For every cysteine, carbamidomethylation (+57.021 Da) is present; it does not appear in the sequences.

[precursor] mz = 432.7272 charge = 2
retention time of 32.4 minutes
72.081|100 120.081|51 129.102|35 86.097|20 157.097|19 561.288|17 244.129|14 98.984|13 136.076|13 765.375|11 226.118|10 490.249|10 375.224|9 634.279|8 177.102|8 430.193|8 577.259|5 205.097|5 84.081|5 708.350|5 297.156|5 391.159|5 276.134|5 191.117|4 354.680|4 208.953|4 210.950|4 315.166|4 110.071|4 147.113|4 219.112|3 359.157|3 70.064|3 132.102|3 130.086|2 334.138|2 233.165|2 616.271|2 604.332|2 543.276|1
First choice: VGFADKDL - 99%
Modifications: none; Molecular formula: C39H61N9O13; Calculated mass: 863.4389 Da; Intensity explained: 81%; Bonds covered: 6 of 7; Source protein: Peptidase A1 domain-containing protein (SMACR_08186, A0A8S8ZKI9); Position in protein: 570-577; Taxon: Sordaria macrospora; Measured neutral mass: 863.440 Da; Order not fixed by the main ion series: K6-D7
Labelled peaks: 132.102 y1; 375.224 y3; 490.249 y4; 561.288 y5; 708.350 y6; 354.680 y6²⁺; 765.375 y7; 157.097 b2; 543.276 y5-H2O; 129.102 a2; 177.102 internal GF-CO; 191.117 internal FA-CO; 205.097 internal GF; 219.112 internal FA; 244.129 internal DK; 276.134 internal GFA; 315.166 internal ADK; 334.138 internal FAD; 359.157 internal DKD; 391.159 internal GFAD; 430.193 internal ADKD; 72.081 imm V; 84.081 imm K-NH3; 86.097 imm L/I; 120.081 imm F

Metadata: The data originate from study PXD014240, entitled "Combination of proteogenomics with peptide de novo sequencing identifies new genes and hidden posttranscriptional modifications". The analysed material came from Sordaria macrospora. For digestion, trypsin was used.